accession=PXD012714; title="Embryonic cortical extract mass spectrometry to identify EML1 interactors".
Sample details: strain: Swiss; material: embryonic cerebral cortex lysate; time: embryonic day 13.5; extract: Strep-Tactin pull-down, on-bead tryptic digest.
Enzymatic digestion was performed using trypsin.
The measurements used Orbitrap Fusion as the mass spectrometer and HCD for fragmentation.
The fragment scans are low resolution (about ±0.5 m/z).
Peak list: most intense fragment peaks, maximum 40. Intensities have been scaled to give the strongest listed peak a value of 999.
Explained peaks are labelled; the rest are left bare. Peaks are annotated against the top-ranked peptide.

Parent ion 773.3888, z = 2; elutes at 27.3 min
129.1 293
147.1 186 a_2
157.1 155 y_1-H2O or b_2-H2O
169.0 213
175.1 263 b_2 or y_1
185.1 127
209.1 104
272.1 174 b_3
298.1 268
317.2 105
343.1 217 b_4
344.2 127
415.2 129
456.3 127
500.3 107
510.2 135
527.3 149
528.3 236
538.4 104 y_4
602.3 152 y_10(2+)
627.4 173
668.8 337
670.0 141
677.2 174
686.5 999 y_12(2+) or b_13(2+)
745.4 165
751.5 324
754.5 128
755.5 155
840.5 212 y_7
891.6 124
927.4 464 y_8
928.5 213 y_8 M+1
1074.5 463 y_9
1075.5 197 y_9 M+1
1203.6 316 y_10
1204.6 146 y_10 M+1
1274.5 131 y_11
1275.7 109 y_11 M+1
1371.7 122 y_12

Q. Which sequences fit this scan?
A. SSPAEFSSSQHLLR (confident)

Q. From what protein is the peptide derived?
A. GRB2-associated-binding protein 2 (Gab2, Q9Z1S8), residues 142 to 155.

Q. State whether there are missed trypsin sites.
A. No, none.

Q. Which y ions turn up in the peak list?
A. y4, y7, y8, y9, y10, y11 and y12.